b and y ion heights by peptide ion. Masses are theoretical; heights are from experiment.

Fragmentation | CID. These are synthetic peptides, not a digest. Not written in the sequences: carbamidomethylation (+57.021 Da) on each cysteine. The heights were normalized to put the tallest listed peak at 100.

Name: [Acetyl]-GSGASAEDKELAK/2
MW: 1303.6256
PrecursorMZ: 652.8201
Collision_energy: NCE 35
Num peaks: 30
218.150 20 y2
244.093 50 b3
315.130 49 b4
331.234 33 y3
402.162 20 b5
416.724 2 y7(2+)
423.185 1 b9(2+)
452.243 7 y8(2+)
460.277 23 y4
473.199 9 b6
487.707 3 b10(2+)
495.759 62 y9(2+)
531.277 31 y10(2+)
544.249 2 b11(2+)
559.788 52 y11(2+)
579.767 4 b12(2+)
588.372 78 y5
602.242 10 b7
603.304 56 y12(2+)
703.398 54 y6
717.269 5 b8
832.441 68 y7
845.364 9 b9
903.478 71 y8
974.406 68 b10
990.510 100 y9
1061.547 12 y10
1087.490 45 b11
1118.569 4 y11
1158.527 23 b12

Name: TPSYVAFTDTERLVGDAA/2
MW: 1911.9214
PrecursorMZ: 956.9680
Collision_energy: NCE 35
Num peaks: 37
333.140 3 y4
432.209 6 y5
449.203 6 b4
545.293 4 y6
548.271 14 b5
574.283 2 y11(2+)
619.309 10 b6
647.817 2 y12(2+)
683.336 3 y13(2+)
684.825 14 b12(2+)
701.394 13 y7
732.870 9 y14(2+)
741.367 79 b13(2+)
766.377 9 b7
790.901 94 b14(2+)
814.402 1 y15(2+)
819.412 10 b15(2+)
830.437 9 y8
867.425 12 b8
876.926 100 b16(2+)
906.444 4 y17(2+)
912.444 68 b17(2+)
931.484 16 y9
982.452 9 b9
1046.511 25 y10
1083.499 3 b10
1147.559 45 y11
1212.542 5 b11
1294.627 45 y12
1365.664 54 y13
1368.643 12 b12
1464.733 15 y14
1481.727 19 b13
1580.796 27 b14
1627.796 3 y15
1637.817 2 b15
1714.828 2 y16

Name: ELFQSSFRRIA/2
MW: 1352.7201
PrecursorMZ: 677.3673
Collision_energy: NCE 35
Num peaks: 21
243.134 5 b2
359.240 8 y3
390.202 2 b3
418.741 4 y7(2+)
482.770 8 y8(2+)
498.251 6 b8(2+)
515.341 10 y4
518.261 2 b4
556.304 21 y9(2+)
576.301 2 b9(2+)
605.293 2 b5
612.846 100 y10(2+)
632.844 5 b10(2+)
662.410 16 y5
692.325 1 b6
749.442 4 y6
836.474 5 y7
964.532 3 y8
995.495 5 b8
1111.601 1 y9
1151.596 6 b9

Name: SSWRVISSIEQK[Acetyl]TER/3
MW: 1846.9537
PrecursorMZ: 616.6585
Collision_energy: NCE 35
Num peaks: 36
175.119 2 y1
203.108 2 y3(2+)
288.161 3 y4(2+)
304.162 23 y2
308.664 4 b5(2+)
352.190 8 y5(2+)
361.151 3 b3
365.206 10 b6(2+)
405.209 49 y3
408.722 3 b7(2+)
416.712 17 y6(2+)
452.238 14 b8(2+)
473.254 17 y7(2+)
508.780 21 b9(2+)
516.770 31 y8(2+)
517.252 18 b4
560.286 33 y9(2+)
573.301 92 b10(2+)
575.315 44 y4
637.330 28 b11(2+)
666.362 5 y11(2+)
703.373 58 y5
722.383 74 b12(2+)
729.404 30 b6
744.412 6 y12(2+)
772.907 32 b13(2+)
816.436 17 b7
832.416 100 y6
837.452 32 y13(2+)
903.468 19 b8
945.500 11 y7
1016.552 24 b9
1032.532 12 y8
1119.564 7 y9
1145.595 13 b10
1273.654 5 b11

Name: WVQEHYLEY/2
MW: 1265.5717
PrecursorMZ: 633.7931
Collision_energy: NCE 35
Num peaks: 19
182.081 6 y1
286.155 10 b2
311.124 10 y2
414.214 4 b3
422.193 1 b6(2+)
424.208 6 y3
478.735 6 b7(2+)
491.219 2 y7(2+)
540.753 1 y8(2+)
543.256 100 b4
587.271 5 y4
680.315 4 b5
724.330 5 y5
843.378 9 b6
853.373 7 y6
956.462 71 b7
981.431 32 y7
1080.500 2 y8
1085.505 49 b8

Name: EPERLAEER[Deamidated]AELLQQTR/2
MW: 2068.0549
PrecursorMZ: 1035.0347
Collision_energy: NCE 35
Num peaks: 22
404.225 1 y3
512.246 1 b4
532.284 3 y4
645.368 2 y5
696.367 3 b6
758.452 21 y6
779.415 3 y13(2+)
825.410 19 b7
857.466 17 y14(2+)
887.495 12 y7
921.987 12 y15(2+)
954.453 13 b8
958.532 34 y8
970.513 100 y16(2+)
1115.617 7 y9
1182.575 2 b10
1244.659 10 y10
1311.618 6 b11
1373.702 1 y11
1444.739 1 y12
1537.786 2 b13
1557.823 2 y13

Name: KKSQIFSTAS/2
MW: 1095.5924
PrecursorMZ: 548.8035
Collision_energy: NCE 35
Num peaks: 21
177.087 4 y2
257.197 4 b2
278.135 4 y3
344.229 2 b3
365.167 6 y4
366.724 1 b6(2+)
410.240 5 b7(2+)
460.764 14 b8(2+)
472.288 6 b4
484.756 6 y9(2+)
496.282 100 b9(2+)
512.235 27 y5
585.372 38 b5
625.319 2 y6
732.440 40 b6
753.378 1 y7
819.472 18 b7
840.410 2 y8
920.520 14 b8
968.505 8 y9
991.557 4 b9

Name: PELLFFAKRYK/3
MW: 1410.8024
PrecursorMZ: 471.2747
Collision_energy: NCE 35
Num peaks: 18
227.103 14 b2
297.690 1 y4(2+)
333.208 3 y5(2+)
340.187 6 b3
406.742 6 y6(2+)
453.271 10 b4
480.277 6 y7(2+)
536.819 18 y8(2+)
551.824 4 b9(2+)
593.361 100 y9(2+)
594.372 20 y4
600.339 6 b5
633.356 4 b10(2+)
657.882 70 y10(2+)
665.409 7 y5
747.408 2 b6
812.478 3 y6
959.546 1 y7